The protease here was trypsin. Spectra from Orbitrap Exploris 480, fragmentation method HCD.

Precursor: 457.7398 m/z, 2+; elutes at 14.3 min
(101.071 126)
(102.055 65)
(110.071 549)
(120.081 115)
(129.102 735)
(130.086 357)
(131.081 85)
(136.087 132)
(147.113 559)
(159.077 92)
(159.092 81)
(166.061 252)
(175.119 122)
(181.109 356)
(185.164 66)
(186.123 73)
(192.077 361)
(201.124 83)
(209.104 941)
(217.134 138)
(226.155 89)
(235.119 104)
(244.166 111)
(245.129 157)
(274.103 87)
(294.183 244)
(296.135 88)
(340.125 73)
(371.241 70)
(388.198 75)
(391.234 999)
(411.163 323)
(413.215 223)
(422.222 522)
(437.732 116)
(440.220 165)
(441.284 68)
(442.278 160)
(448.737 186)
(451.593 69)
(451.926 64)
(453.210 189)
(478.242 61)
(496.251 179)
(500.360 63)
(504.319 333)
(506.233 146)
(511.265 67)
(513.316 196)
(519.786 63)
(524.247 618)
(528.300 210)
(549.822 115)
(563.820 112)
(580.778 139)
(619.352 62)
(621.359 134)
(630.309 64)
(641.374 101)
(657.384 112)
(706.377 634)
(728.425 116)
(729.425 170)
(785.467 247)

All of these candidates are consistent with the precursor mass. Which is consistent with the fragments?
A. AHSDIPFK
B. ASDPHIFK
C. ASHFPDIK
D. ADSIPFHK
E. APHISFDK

A, that is, AHSDIPFK. Tally of matched b and y ions: 11 for A, 6 for B, 5 for C, 5 for D and 2 for E.

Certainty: high, 99%
Annotated peaks: 147.113 y1 +K, 294.183 y2 +F, 391.234 y3 +P, 504.319 y4 +I, 619.352 y5 +D, 706.377 y6 +S, 422.222 y7(2+) +H, 209.104 b2 +AH, 296.135 b3 +S, 411.163 b4 +D, 524.247 b5 +I, 129.102 y1-18, 130.086 y1-17, 413.215 y7-18(2+), 506.233 b5-18, 181.109 a2, 496.251 a5, 448.737 prec-18(2+), 217.134 int(PF-28), 245.129 int(PF), 340.125 int(HSD), 453.210 int(HSDI), 110.071 immonium H, 120.081 immonium F